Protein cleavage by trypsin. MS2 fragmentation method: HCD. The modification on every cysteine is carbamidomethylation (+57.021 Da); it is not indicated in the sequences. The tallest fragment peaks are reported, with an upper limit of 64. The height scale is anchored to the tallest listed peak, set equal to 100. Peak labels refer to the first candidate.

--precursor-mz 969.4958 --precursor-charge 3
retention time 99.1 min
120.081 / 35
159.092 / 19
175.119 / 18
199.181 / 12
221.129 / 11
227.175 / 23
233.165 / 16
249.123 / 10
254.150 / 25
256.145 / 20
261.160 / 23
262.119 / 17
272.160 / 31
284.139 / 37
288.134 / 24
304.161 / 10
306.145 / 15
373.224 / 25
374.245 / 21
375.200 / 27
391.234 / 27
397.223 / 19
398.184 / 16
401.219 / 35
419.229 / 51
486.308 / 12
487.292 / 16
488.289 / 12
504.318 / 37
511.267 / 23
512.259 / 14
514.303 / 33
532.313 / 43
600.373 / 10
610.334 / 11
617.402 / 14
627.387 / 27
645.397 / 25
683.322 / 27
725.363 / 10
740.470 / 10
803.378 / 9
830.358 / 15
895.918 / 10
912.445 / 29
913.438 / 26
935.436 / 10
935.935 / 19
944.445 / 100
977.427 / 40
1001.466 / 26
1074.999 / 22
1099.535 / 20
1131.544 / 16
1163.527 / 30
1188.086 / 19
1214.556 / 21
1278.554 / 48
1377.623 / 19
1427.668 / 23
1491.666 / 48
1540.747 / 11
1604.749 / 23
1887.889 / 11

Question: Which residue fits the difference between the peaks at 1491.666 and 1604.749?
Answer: Between the peaks lies a gap of 113.083, matching leucine or isoleucine (L/I), for which the residue mass is 113.084.

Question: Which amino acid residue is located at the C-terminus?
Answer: R (arginine).

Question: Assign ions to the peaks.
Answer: y1 +R (175.119); y2 +E (304.161); y3 +A (375.200); y4 +H (512.259); y6 +GN (683.322); y7 +M(+15.99) (830.358); y8 +F (977.427); y10 +SV (1163.527); y11 +D (1278.554); y12 +V (1377.623); y13 +N (1491.666); y14 +L (1604.749); y15(2+) +W (895.918); y16 +P (1887.889); y16(2+) (944.445); y17(2+) +N (1001.466); y18(2+) +F (1074.999); y19(2+) +L (1131.544); y20(2+) +L (1188.086); b3 +LGT (272.160); b4 +F (419.229); b5 +I (532.313); b6 +L (645.397); y10-CH4SO (1099.535); y11-CH4SO (1214.556); y13-CH4SO (1427.668); y14-CH4SO (1540.747); y16-CH4SO(2+) (912.445); y16-H2O(2+) (935.436); y16-NH3(2+) (935.935); b3-H2O (254.150); b4-H2O (401.219); b5-H2O (514.303); b6-H2O (627.387); b7-H2O (740.470); a4 (391.234); a5 (504.318); a6 (617.402); internal IL-CO (199.181); internal TF-CO (221.129); internal IL (227.175); internal FI-CO (233.165); internal TF (249.123); internal PW-CO (256.145); internal FI (261.160); internal FN (262.119); internal PW (284.139); internal GTF-H2O (288.134); internal GTF (306.145); internal FIL (374.245); internal PWL (397.223); internal NPW (398.184); internal LLFN (488.289); internal NPWL (511.267); internal PWLNV (610.334); internal PWLNVD (725.363); immonium F (120.081); immonium W (159.092)

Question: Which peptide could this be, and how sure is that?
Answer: LGTFILLFNPWLNVDSVFM(+15.99)GNHAER
Probability: 99%

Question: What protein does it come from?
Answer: Protein-glutamine gamma-glutamyltransferase E (TGM3, Q08188), residues 128 to 152.

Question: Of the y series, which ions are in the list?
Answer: y1, y2, y3, y4, y6, y7, y8, y10, y11, y12, y13, y14, y15, y16, y17, y18, y19 and y20.

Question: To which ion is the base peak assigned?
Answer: The ion y16(2+) gives the peak at m/z 944.445; it corresponds to the last 16 residues (PWLNVDSVFMGNHAER), charge 2+.

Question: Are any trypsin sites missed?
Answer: No missed cleavages.